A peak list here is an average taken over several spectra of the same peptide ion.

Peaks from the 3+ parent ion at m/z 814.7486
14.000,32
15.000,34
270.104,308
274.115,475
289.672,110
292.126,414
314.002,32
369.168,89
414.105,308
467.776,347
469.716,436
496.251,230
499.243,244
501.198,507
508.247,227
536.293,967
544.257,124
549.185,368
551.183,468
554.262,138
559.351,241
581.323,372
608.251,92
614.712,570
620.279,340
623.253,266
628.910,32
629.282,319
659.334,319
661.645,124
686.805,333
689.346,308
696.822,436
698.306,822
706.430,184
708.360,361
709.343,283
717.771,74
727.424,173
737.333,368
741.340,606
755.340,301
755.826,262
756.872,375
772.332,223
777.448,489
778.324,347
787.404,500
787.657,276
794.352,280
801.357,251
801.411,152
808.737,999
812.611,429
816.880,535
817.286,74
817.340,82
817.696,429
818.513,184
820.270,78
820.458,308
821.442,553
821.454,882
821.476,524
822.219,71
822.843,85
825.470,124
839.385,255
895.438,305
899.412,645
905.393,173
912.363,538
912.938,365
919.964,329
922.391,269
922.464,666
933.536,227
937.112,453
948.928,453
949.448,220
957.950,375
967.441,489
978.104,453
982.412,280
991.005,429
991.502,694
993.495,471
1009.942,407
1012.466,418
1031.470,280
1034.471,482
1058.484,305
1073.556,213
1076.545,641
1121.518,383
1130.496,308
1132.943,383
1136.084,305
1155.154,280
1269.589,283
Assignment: YQGLHHGSSYLEHLNFLSAIR
Match confidence: very high, 99%
PTMs: none; Formula: C111H164N32O31; Cleavages seen: 10 of 20
Fragment ions:
- 274.115: b2-H2O
- 292.126: b2
- 559.351: y5
- 686.805: b12^2
- 706.430: y6
- 755.340: b13^2
- 808.737: precursor-H2O^3
- 820.458: y7
- 922.464: y16^2
- 933.536: y8
- 967.441: b9
- 991.005: y17^2
- 991.502: y17^2 isotope
- 1130.496: b10

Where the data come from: The material is from Zea mays. Fragmentation: CID.